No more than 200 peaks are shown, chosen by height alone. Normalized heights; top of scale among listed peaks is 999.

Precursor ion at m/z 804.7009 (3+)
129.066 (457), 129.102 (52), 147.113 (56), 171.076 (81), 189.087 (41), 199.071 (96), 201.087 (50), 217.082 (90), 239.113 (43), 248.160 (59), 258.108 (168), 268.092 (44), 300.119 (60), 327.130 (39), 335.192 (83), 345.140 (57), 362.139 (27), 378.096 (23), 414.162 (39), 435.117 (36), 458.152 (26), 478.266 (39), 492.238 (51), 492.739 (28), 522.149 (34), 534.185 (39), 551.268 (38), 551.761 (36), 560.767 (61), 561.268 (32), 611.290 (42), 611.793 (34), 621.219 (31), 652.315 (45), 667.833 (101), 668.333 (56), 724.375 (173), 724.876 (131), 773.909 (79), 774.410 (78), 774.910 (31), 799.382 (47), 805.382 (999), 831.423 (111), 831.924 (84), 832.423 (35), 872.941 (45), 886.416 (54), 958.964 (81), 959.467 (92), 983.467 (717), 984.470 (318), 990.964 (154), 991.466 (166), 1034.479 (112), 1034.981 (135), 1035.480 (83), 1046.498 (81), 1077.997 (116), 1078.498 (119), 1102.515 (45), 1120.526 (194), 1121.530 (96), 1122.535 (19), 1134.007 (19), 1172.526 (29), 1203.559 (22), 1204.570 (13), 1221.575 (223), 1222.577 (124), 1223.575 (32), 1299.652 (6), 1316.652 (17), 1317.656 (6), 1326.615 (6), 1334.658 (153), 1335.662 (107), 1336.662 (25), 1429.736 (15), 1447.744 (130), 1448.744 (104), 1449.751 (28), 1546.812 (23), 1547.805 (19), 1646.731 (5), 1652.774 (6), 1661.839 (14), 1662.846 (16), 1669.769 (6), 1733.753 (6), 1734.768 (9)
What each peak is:
129.066  b2
129.102  y1-18
147.113  y1
171.076  int. TS-18
189.087  int. TS
199.071  int. ES-18
201.087  int. AE
217.082  int. ES
239.113  int. TH
248.160  y2
258.108  b3
327.130  b4-18
335.192  y3
345.140  b4
362.139  int. M(ox)DV
378.096  int. DM(ox)D
414.162  b5-18
435.117  int. GDM(ox)D
492.238  y9^2
492.739  y9^2+i
551.268  y5
551.761  y10-18^2
560.767  y10^2
561.268  y10^2+i
611.290  y11^2
611.793  y11^2+i
652.315  y6
667.833  y12^2
668.333  y12^2+i
724.375  y13^2
724.876  y13^2+i
773.909  y14^2
774.410  y14^2+i
774.910  y14^2+2i
799.382  y7
831.423  y15^2
831.924  y15^2+i
832.423  y15^2+2i
886.416  y8
958.964  y18-64^2
959.467  y18-64^2+i
983.467  y9
984.470  y9+i
990.964  y18^2
991.466  y18^2+i
1034.479  y19^2
1034.981  y19^2+i
1035.480  y19^2+2i
1077.997  y20^2
1078.498  y20^2+i
1102.515  y10-18
1120.526  y10
1121.530  y10+i
1122.535  y10+2i
1134.007  y21-17^2
1203.559  y11-18
1204.570  y11-18+i
1221.575  y11
1222.577  y11+i
1223.575  y11+2i
1316.652  y12-18
1317.656  y12-18+i
1334.658  y12
1335.662  y12+i
1336.662  y12+2i
1429.736  y13-18
1447.744  y13
1448.744  y13+i
1449.751  y13+2i
1546.812  y14
1547.805  y14+i
1661.839  y15
1662.846  y15+i
Proposed sequence: GAESSGDM(ox)DVLLTHPSFTSESTK (0.99)
PTMs: oxidation on M8; Elemental formula: C100H158N26O41S; Theoretical neutral mass: 2411.0798 Da; Error: +0.4 ppm; Bond coverage: 18 of 22; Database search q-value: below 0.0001; Protein match: DNA polymerase beta (POLB, P06746); Observed mass: 2411.081 Da; Order taken from the database: G1-A2, G6-M8, S19-E20

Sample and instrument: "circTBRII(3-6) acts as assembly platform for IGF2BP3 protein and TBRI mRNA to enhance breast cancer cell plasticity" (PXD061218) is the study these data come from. Biological source: Homo sapiens. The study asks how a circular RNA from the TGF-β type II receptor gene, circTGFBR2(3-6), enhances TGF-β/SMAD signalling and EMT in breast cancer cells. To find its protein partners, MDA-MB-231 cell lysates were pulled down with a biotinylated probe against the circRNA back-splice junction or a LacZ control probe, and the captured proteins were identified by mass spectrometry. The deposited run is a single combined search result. Experimental condition: strain: MDA-MB-231; material: cell lysate; extract: RNA pull-down with biotinylated antisense probe, on-bead tryptic digest. Proteins were digested with trypsin. The peptide ions were fragmented by HCD; the mass spectrometer was Orbitrap Exploris 480.